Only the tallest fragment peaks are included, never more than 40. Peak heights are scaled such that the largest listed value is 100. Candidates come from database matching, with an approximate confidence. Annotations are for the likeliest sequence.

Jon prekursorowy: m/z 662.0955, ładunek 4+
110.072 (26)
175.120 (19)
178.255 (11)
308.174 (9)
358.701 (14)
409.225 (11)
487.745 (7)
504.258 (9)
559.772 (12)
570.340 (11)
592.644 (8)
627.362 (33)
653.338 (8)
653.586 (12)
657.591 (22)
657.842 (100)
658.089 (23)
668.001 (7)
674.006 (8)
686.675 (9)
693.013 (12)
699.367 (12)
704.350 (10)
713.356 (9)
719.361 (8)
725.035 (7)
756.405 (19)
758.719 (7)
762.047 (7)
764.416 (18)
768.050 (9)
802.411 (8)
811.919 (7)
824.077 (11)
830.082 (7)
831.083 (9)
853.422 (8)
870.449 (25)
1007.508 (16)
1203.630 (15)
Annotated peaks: none
Match: unidentified

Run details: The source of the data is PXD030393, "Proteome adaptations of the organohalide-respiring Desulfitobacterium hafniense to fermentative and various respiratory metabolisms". The specimen is from Desulfitobacterium hafniense DCB-2. Experimental condition: strain: DCB-2; material: cells; extract: OFF-Gel peptide fraction; fraction: 05. The digest was prepared with trypsin. Instrument: Orbitrap Fusion Lumos; fragmentation: HCD.